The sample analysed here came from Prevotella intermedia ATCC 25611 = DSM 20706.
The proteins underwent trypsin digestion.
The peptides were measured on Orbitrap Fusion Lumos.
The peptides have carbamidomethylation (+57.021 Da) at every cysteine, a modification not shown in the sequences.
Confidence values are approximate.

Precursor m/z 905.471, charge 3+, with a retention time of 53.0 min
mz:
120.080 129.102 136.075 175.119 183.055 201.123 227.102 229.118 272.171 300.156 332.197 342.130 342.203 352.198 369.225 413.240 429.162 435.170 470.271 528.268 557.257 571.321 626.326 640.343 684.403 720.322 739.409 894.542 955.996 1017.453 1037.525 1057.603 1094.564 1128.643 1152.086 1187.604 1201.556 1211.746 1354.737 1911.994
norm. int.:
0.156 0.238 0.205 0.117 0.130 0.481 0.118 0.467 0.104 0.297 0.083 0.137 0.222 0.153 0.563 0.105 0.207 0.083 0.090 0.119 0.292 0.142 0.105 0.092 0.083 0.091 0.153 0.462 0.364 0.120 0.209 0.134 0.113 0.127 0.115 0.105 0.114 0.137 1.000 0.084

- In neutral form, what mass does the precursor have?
  2713.391 Da. Working: subtract the proton mass 1.00728 from the m/z, then multiply by 3.

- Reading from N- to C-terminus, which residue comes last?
  Arginine, R.

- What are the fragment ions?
  imm Y: 136.075
y1: 175.119
a2: 201.123
internal PE: 227.102
b2: 229.118
y2: 272.171
internal LAD: 300.156
internal PED: 342.130
b3: 342.203
b4: 413.240
internal PEDS: 429.162
y4: 470.271
b5: 528.268
internal PEDSK: 557.257
y5: 571.321
y6: 684.403
y8: 894.542
y17^2: 955.996
y18^2: 1037.525
y9: 1057.603
y10: 1128.643
y12: 1354.737

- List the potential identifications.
  DLLADLYPEDSKPEAYPLLTPTPR (prob. 0.90) or DLLADLYPEDSKPEAYPLLTTPPR (prob. 0.10)
The order of two neighbouring residues is in doubt.

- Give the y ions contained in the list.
  y1, y2, y4, y5, y6, y8, y9, y10, y12, y17 and y18.

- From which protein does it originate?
  Tetratricopeptide repeat protein (CTI16_04855, A0AAJ3VC71), residues 375 to 398 (shared; other genes: 1).

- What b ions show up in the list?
  b2, b3, b4 and b5.